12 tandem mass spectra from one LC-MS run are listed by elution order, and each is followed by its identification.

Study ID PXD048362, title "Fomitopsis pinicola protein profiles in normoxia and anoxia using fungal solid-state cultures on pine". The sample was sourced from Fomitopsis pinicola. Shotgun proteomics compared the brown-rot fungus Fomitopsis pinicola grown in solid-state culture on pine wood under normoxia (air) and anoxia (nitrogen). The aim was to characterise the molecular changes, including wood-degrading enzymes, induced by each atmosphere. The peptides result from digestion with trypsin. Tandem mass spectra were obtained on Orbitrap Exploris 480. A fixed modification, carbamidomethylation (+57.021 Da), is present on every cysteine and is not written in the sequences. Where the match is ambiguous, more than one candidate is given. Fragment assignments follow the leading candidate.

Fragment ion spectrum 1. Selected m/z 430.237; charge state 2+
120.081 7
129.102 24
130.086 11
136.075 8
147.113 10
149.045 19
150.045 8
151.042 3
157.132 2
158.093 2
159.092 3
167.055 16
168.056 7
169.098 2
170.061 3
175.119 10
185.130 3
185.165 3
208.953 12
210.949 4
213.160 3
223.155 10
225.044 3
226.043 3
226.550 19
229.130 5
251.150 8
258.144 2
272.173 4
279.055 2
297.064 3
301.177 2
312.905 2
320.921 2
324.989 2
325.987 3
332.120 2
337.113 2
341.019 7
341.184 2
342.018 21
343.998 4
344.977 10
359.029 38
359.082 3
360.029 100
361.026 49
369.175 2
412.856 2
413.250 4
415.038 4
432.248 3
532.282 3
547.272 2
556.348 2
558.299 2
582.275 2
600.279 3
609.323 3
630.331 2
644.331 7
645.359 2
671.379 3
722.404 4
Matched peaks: 147.113 -> y(1), 609.323 -> y(5), 722.404 -> y(6), 251.150 -> b(2), 600.279 -> b(5), 129.102 -> y(1)-H2O, 130.086 -> y(1)-NH3, 223.155 -> a(2), 120.081 -> F immonium
Rank 1: HIFDSIK
Estimated confidence: 85%
Molecular formula: C40H62N10O11
Calculated monoisotopic mass: 858.4600 Da
Stretches of unproven order: F3-S5

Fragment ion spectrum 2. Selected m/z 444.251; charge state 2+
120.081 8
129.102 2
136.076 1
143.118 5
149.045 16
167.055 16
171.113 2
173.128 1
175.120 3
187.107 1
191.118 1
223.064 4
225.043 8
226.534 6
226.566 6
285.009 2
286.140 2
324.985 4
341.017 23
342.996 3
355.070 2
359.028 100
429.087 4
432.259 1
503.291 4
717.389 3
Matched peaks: 175.120 -> y(1), 432.259 -> y(4), 503.291 -> y(5), 717.389 -> y(7), 171.113 -> b(2), 286.140 -> b(3), 143.118 -> a(2)
Rank 1: GLDVAGTVR
Estimated confidence: 90%
Molecular formula: C37H66N12O13
Calculated monoisotopic mass: 886.4872 Da
Stretches of unproven order: G1-L2, G6-V8

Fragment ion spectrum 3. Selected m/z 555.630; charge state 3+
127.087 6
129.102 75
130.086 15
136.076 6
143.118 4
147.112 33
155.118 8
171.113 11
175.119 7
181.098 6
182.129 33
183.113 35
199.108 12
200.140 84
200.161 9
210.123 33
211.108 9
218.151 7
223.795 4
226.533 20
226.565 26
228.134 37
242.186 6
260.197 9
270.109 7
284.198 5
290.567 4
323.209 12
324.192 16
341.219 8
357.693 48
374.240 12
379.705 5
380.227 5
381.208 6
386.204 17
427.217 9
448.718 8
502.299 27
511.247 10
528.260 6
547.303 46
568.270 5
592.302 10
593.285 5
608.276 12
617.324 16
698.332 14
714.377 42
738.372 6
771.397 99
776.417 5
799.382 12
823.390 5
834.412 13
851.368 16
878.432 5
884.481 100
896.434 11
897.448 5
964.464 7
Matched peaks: 147.112 -> y(1), 218.151 -> y(2), 381.208 -> y(3), 698.332 -> y(6), 799.382 -> y(7), 896.434 -> y(8), 448.718 -> y(8)²⁺, 242.186 -> b(2), 592.302 -> b(11)²⁺, 129.102 -> y(1)-H2O, 130.086 -> y(1)-NH3, 200.140 -> y(2)-H2O, 593.285 -> y(5)-H2O, 878.432 -> y(8)-H2O, 136.076 -> Y immonium
Rank 1: LKPTLDTPTSETYAK
Estimated confidence: 90%
Molecular formula: C74H121N17O26
Calculated monoisotopic mass: 1663.8669 Da
Stretches of unproven order: L1-K2, P3-T7, S10-E11
Probably mixed in: QVLGPDGANIK, charge 2, m/z 556.31; its peaks: 228.134 -> b(2), 260.197 -> y(2), 341.219 -> b(3), 374.240 -> y(3), 502.299 -> y(5), 617.324 -> y(6), 714.377 -> y(7), 738.372 -> b(8), 771.397 -> y(8), 884.481 -> y(9)

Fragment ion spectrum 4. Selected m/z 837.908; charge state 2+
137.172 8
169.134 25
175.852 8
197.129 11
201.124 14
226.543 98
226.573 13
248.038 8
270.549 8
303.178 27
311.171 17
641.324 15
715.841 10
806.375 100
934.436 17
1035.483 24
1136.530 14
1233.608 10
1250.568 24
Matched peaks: 303.178 -> y(2), 806.375 -> y(7), 934.436 -> y(8), 1035.483 -> y(9), 1136.530 -> y(10), 1250.568 -> y(11), 201.124 -> a(2), 169.134 -> int PV-CO, 197.129 -> int PV, 311.171 -> int PVN, 641.324 -> int PVNTTQ
Rank 1: DLPVNTTQPGAYDQR
Estimated confidence: 90%
Molecular formula: C71H111N21O26
Calculated monoisotopic mass: 1673.8009 Da
Stretches of unproven order: D1-V4, P9-D13, Q14-R15

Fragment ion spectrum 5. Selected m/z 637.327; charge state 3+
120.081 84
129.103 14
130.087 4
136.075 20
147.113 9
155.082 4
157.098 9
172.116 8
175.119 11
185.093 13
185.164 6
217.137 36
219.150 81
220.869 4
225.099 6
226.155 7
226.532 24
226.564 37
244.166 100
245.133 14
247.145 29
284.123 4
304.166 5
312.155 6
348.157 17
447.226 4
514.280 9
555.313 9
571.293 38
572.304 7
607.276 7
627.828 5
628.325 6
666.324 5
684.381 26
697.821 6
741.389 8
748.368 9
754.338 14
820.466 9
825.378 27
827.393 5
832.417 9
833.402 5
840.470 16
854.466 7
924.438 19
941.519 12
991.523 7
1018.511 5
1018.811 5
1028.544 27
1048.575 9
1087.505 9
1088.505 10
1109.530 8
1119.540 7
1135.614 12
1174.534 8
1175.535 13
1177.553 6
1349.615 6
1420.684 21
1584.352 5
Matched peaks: 147.113 -> y(1), 244.166 -> y(2), 555.313 -> y(5), 854.466 -> y(8), 991.523 -> y(9), 832.417 -> y(16)²⁺, 247.145 -> b(2), 129.103 -> y(1)-H2O, 130.087 -> y(1)-NH3, 226.155 -> y(2)-H2O, 219.150 -> a(2), 284.123 -> int GEP, 312.155 -> int PVD, 120.081 -> F immonium
Rank 1: FVATETGNVHLGEPVDPK
Estimated confidence: 90%
Molecular formula: C85H132N22O28
Calculated monoisotopic mass: 1908.9581 Da
Stretches of unproven order: F1-V2, A3-V9, L11-E13, P14-D16

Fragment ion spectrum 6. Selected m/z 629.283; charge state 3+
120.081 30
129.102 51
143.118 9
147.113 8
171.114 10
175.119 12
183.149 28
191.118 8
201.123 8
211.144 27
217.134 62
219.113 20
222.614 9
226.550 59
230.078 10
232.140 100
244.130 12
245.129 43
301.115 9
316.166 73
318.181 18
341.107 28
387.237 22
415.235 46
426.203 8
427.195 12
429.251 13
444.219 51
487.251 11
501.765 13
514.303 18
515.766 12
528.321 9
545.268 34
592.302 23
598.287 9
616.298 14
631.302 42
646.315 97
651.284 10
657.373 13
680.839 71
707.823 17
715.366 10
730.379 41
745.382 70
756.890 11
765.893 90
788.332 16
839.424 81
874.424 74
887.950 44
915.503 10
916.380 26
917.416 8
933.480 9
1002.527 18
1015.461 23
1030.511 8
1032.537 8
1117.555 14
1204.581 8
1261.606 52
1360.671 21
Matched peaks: 175.119 -> y(1), 651.284 -> y(5), 788.332 -> y(6), 916.380 -> y(7), 1015.461 -> y(8), 707.823 -> y(12)²⁺, 341.107 -> b(4)-H2O
Rank 1: EGGDIADNVVQHTMEDR
Estimated confidence: 90%
Molecular formula: C75H120N24O31S
Calculated monoisotopic mass: 1884.8272 Da
Stretches of unproven order: E1-I5, A6-V9, T13-D16
Probably mixed in: IPFAVVGSDKEVTTPDGR, charge 3, m/z 630.00; its peaks: 211.144 -> b(2), 232.140 -> y(2), 429.251 -> b(4), 444.219 -> y(4), 528.321 -> b(5), 545.268 -> y(5), 646.315 -> y(6), 745.382 -> y(7), 874.424 -> y(8), 1204.581 -> y(11), 1261.606 -> y(12), 1360.671 -> y(13)

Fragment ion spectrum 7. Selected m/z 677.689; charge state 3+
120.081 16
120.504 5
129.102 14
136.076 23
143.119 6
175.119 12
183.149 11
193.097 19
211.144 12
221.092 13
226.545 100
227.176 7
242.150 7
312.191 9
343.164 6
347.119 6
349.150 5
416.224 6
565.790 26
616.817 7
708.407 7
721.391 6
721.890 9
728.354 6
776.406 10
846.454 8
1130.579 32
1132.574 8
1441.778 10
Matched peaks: 175.119 -> y(1), 708.407 -> y(6), 1130.579 -> y(10), 565.790 -> y(10)²⁺, 1441.778 -> y(13), 721.391 -> y(13)²⁺, 221.092 -> b(2), 349.150 -> b(4), 776.406 -> y(14)-H2O²⁺, 193.097 -> a(2), 183.149 -> int PL-CO, 211.144 -> int PL, 227.176 -> int LL, 242.150 -> int LQ, 312.191 -> int PLT, 136.076 -> Y immonium, 721.890 -> y(13)²⁺ M+1
Rank 1: GYAGLQPLTPGMHGYSLLR
Estimated confidence: 90%
Molecular formula: C92H143N25O25S
Calculated monoisotopic mass: 2030.0408 Da
Stretches of unproven order: G1-Y2, A3-G4, L5-Q6, P7-T9, P10-H13, G14-L18

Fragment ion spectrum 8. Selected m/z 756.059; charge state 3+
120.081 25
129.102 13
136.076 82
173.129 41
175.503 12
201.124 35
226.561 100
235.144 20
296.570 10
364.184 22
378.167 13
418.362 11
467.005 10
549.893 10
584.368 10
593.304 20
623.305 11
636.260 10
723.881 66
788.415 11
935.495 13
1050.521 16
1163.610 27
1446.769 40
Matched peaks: 593.304 -> y(5), 935.495 -> y(8), 1050.521 -> y(9), 1163.610 -> y(10), 1446.769 -> y(13), 723.881 -> y(13)²⁺, 788.415 -> y(14)²⁺, 201.124 -> b(2), 364.184 -> b(3), 173.129 -> a(2), 378.167 -> int YVD, 136.076 -> Y immonium
Rank 1: SLYVDLEPSVIDDVKTGPYR
Estimated confidence: 90%
Molecular formula: C102H160N24O34
Calculated monoisotopic mass: 2265.1529 Da
Stretches of unproven order: S1-L2, V4-L6, P8-V10, D13-K15, T16-R20

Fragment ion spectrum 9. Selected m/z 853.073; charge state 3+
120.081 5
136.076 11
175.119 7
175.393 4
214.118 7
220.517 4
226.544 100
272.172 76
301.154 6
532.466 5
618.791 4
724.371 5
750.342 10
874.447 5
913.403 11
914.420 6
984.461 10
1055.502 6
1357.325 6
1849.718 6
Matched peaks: 175.119 -> y(1), 272.172 -> y(2), 750.342 -> y(6), 913.403 -> y(7), 214.118 -> b(2), 301.154 -> b(3), 120.081 -> F immonium, 136.076 -> Y immonium
Rank 1: VNSLSPGHIYTTMTAAYFDTDPR
Estimated confidence: 90%
Molecular formula: C113H169N29O37S
Calculated monoisotopic mass: 2556.1955 Da
Stretches of unproven order: V1-N2, L4-A16, F18-D21

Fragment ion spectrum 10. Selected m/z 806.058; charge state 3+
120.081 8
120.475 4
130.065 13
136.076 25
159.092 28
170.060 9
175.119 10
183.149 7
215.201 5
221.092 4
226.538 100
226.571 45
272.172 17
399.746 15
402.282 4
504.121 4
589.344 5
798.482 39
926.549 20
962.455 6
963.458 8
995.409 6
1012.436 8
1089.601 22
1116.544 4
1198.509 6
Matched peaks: 175.119 -> y(1), 402.282 -> y(3), 798.482 -> y(7), 399.746 -> y(7)²⁺, 926.549 -> y(9), 1089.601 -> y(10), 1012.436 -> b(9), 1198.509 -> b(10), 995.409 -> b(9)-NH3, 221.092 -> int YG, 136.076 -> Y immonium, 159.092 -> W immonium
Rank 1: WPDELENAGWEYGAPLADVKR
Estimated confidence: 90%
Molecular formula: C110H158N28O34
Calculated monoisotopic mass: 2415.1495 Da
Stretches of unproven order: W1-G9, G13-A14, P15-D18, V19-K20

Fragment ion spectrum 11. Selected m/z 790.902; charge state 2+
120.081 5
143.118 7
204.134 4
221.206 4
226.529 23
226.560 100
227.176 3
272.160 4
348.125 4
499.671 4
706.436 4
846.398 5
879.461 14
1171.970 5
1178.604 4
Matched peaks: 204.134 -> y(2), 879.461 -> y(9), 1178.604 -> y(12), 272.160 -> b(3), 143.118 -> a(2), 120.081 -> F immonium
Rank 1: GITMDAIGTFAEAVGK
Estimated confidence: 90%
Molecular formula: C69H113N17O23S
Calculated monoisotopic mass: 1579.7916 Da
Stretches of unproven order: G1-T3, D5-I7, G8-V14, G15-K16

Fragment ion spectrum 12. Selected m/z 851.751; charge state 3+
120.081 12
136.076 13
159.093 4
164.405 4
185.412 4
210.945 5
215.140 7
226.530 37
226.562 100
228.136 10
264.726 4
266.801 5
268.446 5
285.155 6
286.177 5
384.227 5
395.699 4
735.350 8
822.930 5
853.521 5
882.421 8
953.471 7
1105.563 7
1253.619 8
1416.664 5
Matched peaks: 735.350 -> y(7), 882.421 -> y(8), 953.471 -> y(9), 228.136 -> b(2), 285.155 -> b(3), 384.227 -> b(4), 120.081 -> F immonium
Rank 1: NLGVVFGDVVDEINEAFADSIDSK
Estimated confidence: 90%
Molecular formula: C112H173N27O41
Calculated monoisotopic mass: 2552.2282 Da
Stretches of unproven order: N1-L2, V5-E15, A18-K24